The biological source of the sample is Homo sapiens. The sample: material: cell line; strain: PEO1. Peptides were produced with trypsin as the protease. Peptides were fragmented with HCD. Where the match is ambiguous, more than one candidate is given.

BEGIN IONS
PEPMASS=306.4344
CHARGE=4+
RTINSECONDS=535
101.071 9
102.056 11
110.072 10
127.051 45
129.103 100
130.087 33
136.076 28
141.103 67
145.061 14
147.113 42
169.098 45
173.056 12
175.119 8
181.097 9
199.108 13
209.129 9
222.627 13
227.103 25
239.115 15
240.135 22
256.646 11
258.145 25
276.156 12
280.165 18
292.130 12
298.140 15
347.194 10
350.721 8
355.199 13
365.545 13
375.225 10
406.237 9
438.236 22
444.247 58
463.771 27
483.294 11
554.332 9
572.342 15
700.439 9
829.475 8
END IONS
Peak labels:
- y1, 147.113
- y2, 276.156
- y3, 347.194
- y4, 444.247
- y4++, 222.627
- y5, 572.342
- y6, 700.439
- y6++, 350.721
- y7, 829.475
- y8++, 463.771
- y10+++, 365.545
- y1-H2O, 129.103
- y1-NH3, 130.087
- y2-H2O, 258.145
- y5-H2O, 554.332
- y7-H2O++, 406.237
- b2-NH3, 209.129
- b3-NH3, 280.165
- APE internal, 298.140
- PEK internal, 355.199
- PEKK internal, 483.294
- E immonium, 102.056
Candidate: KPAPEKKPAEK [0.99]
PTMs: none | Formula: C55H95N15O16 | Calculated monoisotopic mass: 1221.7081 Da | Precursor error: +0.3 ppm | Intensity explained: 55% | Source protein: Large ribosomal subunit protein uL4 (RPL4, P36578) | Position in protein: 406-416 | Organism: Homo sapiens | Neutral mass: 1221.708 Da